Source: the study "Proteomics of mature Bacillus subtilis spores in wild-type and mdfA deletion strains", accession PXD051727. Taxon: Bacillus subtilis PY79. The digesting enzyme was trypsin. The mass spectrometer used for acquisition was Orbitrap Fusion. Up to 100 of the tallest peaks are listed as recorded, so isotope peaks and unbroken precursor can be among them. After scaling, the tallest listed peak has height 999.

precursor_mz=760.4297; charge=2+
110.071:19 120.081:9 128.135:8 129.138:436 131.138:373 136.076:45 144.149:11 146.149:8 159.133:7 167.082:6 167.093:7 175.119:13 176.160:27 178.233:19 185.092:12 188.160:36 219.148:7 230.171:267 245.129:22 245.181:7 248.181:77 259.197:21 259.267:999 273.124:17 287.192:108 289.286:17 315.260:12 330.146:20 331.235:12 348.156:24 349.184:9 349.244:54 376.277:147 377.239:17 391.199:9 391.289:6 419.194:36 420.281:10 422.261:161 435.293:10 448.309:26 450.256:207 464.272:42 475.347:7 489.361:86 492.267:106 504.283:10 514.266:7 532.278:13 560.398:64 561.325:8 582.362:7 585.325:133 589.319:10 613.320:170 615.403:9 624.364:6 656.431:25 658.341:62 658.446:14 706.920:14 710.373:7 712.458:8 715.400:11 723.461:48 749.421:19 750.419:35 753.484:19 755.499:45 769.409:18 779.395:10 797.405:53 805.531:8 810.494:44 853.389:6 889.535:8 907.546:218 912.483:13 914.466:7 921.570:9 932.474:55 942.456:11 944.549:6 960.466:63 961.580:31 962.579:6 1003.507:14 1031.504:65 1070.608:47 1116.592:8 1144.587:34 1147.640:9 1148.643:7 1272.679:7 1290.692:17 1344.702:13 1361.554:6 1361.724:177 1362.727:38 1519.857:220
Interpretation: [+229.1629]-GYYPSYALK[+229.1629] 0.99
PTMs: a TMT 6/10/11-plex tag on the N-terminus and a TMT 6/10/11-plex tag on K9 | Chemical formula: C68[13C]8H112N12[15N]2O18 | Calculated monoisotopic mass: 1518.8488 Da | Error: -2.6 ppm | Intensity explained: 58% | Backbone bonds with an ion: 8 of 8 | Protein: Aryl-phospho-beta-D-glucosidase BglA (bglA, P42973) | Position in protein: 273-281 | Organism: Bacillus subtilis | Order not shown by the fragments: none
Annotated peaks: 376.277 y1, 489.361 y2, 560.398 y3, 723.461 y4, 810.494 y5, 907.546 y6, 1070.608 y7, 287.192 b1, 450.256 b2, 613.320 b3, 710.373 b4, 797.405 b5, 960.466 b6, 1031.504 b7, 1144.587 b8, 889.535 y6-H2O, 779.395 b5-H2O, 942.456 b6-H2O, 259.197 a1, 422.261 a2, 585.325 a3, 769.409 a5, 932.474 a6, 1003.507 a7, 1116.592 a8, 1519.857 parent, 330.146 YPS-H2O internal, 348.156 YPS internal, 419.194 PSYA internal, 532.278 PSYAL internal, 136.076 imm. Y, 230.171 tag ion, 128.135 tag reporter, 129.138 tag reporter, 131.138 tag reporter